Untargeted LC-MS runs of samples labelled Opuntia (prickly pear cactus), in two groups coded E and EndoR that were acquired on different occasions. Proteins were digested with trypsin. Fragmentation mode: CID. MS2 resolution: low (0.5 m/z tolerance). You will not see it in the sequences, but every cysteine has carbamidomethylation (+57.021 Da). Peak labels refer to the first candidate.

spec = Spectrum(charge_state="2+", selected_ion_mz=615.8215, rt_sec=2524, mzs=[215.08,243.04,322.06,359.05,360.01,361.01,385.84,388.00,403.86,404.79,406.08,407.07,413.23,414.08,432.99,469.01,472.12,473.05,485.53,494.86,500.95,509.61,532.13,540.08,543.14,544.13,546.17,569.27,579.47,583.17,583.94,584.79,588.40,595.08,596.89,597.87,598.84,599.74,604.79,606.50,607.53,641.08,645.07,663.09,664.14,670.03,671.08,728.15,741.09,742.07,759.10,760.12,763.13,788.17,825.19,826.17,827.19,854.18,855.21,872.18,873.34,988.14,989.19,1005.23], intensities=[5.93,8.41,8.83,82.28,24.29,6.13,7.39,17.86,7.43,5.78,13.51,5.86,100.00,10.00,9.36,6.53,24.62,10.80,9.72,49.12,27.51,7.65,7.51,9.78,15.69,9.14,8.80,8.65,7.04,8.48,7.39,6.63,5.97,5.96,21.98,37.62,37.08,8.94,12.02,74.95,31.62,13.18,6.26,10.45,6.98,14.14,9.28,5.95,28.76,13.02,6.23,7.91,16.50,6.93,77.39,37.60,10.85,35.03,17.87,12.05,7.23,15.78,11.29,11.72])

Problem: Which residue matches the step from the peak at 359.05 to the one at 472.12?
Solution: The peaks are 113.07 apart, matching leucine or isoleucine (L/I) with residue mass 113.08.

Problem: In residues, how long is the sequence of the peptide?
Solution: The peptide has 11 residues.

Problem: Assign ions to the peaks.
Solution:
a2 215.08
b2 243.04
y3 359.05
y3 isotope 360.01
b3-H2O 388.00
b3 406.08
y8++ 413.23
y4 472.12
y9++ 494.86
y5 543.14
p-H2O++ 606.50
y7 728.15
b7 759.10
y8 825.19
y8 isotope 826.17
b8 872.18
b8 isotope 873.34

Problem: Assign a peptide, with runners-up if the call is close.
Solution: ELYPNAALPDK, probability 0.99

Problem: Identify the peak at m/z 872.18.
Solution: The peak at m/z 872.18 comes from b8, that is, the first 8 residues (ELYPNAAL), charge 1+.

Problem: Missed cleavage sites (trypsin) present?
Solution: There are none.

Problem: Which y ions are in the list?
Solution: y3, y4, y5, y7, y8 and y9.